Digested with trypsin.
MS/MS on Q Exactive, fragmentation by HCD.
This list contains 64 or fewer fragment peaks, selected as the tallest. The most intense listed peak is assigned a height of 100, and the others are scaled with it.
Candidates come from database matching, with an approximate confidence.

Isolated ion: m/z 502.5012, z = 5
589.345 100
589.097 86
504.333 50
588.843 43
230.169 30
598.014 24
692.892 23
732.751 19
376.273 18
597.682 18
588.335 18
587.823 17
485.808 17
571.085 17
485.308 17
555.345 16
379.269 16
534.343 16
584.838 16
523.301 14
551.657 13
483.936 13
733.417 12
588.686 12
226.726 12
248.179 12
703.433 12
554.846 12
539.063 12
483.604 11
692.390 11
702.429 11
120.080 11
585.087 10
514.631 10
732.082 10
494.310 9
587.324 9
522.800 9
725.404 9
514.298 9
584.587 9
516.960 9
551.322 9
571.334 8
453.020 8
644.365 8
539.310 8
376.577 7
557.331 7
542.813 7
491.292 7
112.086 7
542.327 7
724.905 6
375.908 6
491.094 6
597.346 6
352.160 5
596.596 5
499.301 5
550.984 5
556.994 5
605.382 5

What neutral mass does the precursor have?
Computed: 2507.470 Da. Method: (m/z − 1.00728) × 5.

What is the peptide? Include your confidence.
* (+229.16)-IGK(+229.16)PDRPLEGERPAGTK(+229.16) - firm, 99%

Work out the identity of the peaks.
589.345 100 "?"
589.097 86 "?"
504.333 50 "?"
588.843 43 "?"
230.169 30 "whole tag"
598.014 24 "?"
692.892 23 "?"
732.751 19 "?"
376.273 18 "y1"
597.682 18 "?"
588.335 18 "?"
587.823 17 "?"
485.808 17 "b5²⁺+i"
571.085 17 "?"
485.308 17 "b5²⁺"
555.345 16 "b6-NH3²⁺+i"
379.269 16 "b3²⁺"
534.343 16 "y3"
584.838 16 "?"
523.301 14 "?"
551.657 13 "b11³⁺+2i"
483.936 13 "?"
733.417 12 "?"
588.686 12 "?"
226.726 12 "?"
248.179 12 "?"
703.433 12 "?"
554.846 12 "b6-NH3²⁺"
539.063 12 "?"
483.604 11 "?"
692.390 11 "y11²⁺"
702.429 11 "y5"
120.080 11 "?"
585.087 10 "?"
514.631 10 "?"
732.082 10 "?"
494.310 9 "?"
587.324 9 "y9²⁺"
522.800 9 "y8²⁺"
725.404 9 "?"
514.298 9 "?"
584.587 9 "?"
516.960 9 "?"
551.322 9 "b11³⁺+i"
571.334 8 "?"
453.020 8 "?"
644.365 8 "?"
539.310 8 "?"
376.577 7 "?"
557.331 7 "?"
542.813 7 "?"
491.292 7 "?"
112.086 7 "immonium R-NH3"
542.327 7 "?"
724.905 6 "?"
375.908 6 "b6³⁺"
491.094 6 "?"
597.346 6 "?"
352.160 5 "?"
596.596 5 "?"
499.301 5 "?"
550.984 5 "b11³⁺"
556.994 5 "?"
605.382 5 "y4"

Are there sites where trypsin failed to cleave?
Missed cleavages: none.

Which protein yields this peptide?
LIM domain-containing protein WLIM1 (WLIM1, Q94JX5), residues 82 to 98.

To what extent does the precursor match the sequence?
The theoretical value, m/z 502.5031, yields a relative error of -3.8 ppm.

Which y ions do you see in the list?
y1, y3, y4, y5, y8, y9 and y11.